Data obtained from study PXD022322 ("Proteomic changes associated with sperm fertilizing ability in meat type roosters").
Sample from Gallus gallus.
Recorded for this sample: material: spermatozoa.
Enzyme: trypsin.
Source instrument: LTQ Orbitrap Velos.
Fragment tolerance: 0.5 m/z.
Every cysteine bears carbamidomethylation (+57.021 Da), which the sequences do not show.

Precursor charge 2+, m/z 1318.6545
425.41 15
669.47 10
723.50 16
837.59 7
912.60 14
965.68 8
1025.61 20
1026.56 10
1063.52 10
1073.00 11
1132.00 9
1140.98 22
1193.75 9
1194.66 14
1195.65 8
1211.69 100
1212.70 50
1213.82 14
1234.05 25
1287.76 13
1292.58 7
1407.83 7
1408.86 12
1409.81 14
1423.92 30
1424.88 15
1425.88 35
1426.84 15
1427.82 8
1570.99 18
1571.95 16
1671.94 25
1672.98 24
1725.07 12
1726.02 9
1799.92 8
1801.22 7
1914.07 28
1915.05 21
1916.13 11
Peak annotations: 425.41 is y3 | 669.47 is y5 | 723.50 is b6 | 837.59 is b7 | 912.60 is y7 | 965.68 is b8 | 1025.61 is y8 | 1026.56 is y8 M+1 | 1140.98 is y18 2+ | 1193.75 is y9-H2O | 1194.66 is y9-NH3 | 1211.69 is y9 | 1212.70 is y9 M+1 | 1234.05 is y19 2+ | 1407.83 is b12-H2O | 1408.86 is b12-NH3 | 1423.92 is y11 | 1424.88 is y11 M+1 | 1425.88 is b12 | 1426.84 is b12 M+1 | 1570.99 is y12 | 1571.95 is y12 M+1 | 1671.94 is y13 | 1672.98 is y13 M+1 | 1725.07 is b14 | 1726.02 is b14 M+1 | 1799.92 is y14 | 1914.07 is y15 | 1915.05 is y15 M+1
Candidates, best first:
  GIWHNDNKTFLVWINEEDHLR	secure
Molecular formula: C120H174N34O34; Monoisotopic mass: 2635.2932 Da; Error: +0.5 ppm; Intensity explained: 84%; Backbone bonds with an ion: 12 of 20; Measured neutral mass: 2635.294 Da; Order not shown by the fragments: G1-I2, H4-D6, L11-V12, N15-E16, E17-D18, H19-R21